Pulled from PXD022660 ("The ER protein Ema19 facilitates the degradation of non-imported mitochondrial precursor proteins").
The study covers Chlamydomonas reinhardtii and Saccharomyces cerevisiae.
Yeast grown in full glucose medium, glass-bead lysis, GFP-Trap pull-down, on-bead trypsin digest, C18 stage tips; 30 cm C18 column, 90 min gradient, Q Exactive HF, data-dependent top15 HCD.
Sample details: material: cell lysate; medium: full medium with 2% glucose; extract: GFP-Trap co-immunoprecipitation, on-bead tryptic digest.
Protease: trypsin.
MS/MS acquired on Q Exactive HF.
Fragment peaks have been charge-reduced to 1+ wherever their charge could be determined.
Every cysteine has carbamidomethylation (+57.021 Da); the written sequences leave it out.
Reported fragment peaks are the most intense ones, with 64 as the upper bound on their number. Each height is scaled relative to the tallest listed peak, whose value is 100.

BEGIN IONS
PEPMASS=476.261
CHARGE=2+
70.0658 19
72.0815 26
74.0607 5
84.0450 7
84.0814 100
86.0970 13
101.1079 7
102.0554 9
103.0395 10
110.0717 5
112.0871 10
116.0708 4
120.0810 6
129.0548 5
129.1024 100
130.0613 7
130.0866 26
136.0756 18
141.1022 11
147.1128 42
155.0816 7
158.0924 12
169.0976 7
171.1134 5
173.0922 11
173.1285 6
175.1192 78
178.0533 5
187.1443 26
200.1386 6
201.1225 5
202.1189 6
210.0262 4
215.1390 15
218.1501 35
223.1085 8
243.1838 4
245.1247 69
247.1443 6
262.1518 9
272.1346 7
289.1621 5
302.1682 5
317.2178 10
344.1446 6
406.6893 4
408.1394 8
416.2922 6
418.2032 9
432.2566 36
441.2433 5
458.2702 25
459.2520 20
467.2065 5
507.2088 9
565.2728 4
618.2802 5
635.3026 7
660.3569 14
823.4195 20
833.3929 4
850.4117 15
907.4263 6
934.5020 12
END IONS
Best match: KYEDVVAK - confident
Matched intensity: 46% | Cleavages seen: 5 of 7 | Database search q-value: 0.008 | Peptide ends: one end was not made by the enzyme | Residues whose order the peaks leave open: E3-V5
Labelled peaks:
147.1128	y(1)
218.1501	y(2)
317.2178	y(3)
660.3569	y(6)
823.4195	y(7)
635.3026	b(5)
129.1024	y(1)-18
130.0866	y(1)-17
200.1386	y(2)-18
201.1225	y(2)-17
618.2802	b(5)-17
101.1079	a(1)
344.1446	int(EDV)
408.1394	int(YED)
507.2088	int(YEDV)
72.0815	immonium V
84.0450	immonium E-18
84.0814	immonium K-17
102.0554	immonium E
136.0756	immonium Y